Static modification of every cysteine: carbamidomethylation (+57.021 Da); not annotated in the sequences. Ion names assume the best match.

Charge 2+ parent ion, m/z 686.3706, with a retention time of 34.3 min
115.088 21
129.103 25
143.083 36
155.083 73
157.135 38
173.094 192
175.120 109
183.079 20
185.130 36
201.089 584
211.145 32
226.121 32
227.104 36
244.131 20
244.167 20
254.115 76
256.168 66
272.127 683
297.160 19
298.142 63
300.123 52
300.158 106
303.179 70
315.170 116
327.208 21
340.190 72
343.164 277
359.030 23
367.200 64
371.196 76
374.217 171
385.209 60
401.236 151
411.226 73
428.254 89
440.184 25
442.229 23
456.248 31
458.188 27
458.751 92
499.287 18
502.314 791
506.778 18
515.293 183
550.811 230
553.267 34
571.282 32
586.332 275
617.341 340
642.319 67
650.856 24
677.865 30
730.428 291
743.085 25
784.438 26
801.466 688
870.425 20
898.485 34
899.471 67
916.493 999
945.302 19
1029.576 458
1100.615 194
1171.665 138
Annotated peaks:
y1 +R 175.120
y2 +Q 303.179
y3 +A 374.217
y4 +K 502.314
y5 +D 617.341
y6 +L 730.428
y7 +A 801.466
y7++ 401.236
y8 +D 916.493
y8++ 458.751
y9 +L 1029.576
y9++ 515.293
y10 +A 1100.615
y10++ 550.811
y11 +A 1171.665
y11++ 586.332
y12++ +E 650.856
b2 +AE 201.089
b3 +A 272.127
b4 +A 343.164
b5 +L 456.248
b6 +D 571.282
b7 +A 642.319
b9 +LD 870.425
y7-NH3 784.438
y8-H2O 898.485
y8-NH3 899.471
y9-NH3++ 506.778
b2-H2O 183.079
b3-H2O 254.115
b6-H2O 553.267
a2 173.094
a3 244.131
a4 315.170
a5 428.254
p-NH3++ 677.865
int. AA-CO 115.088
int. AA 143.083
int. AL-CO 157.135
int. AL 185.130
int. AAL 256.168
int. ALD 300.158
int. AALD 371.196
int. EAAL 385.209
Best hit: AEAALDALDKAQR
How sure: 0.99
Precursor mass error: +8.2 ppm
Matched intensity: 92%
Bond coverage: 12 of 12
Protein: THAP domain-containing protein 7 (THAP7, Q9BT49)
Organism: Homo sapiens
Stretches of unproven order: none

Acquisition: The sample originates from Homo sapiens. Proteins were subjected to digestion with trypsin. Fragmentation method: HCD.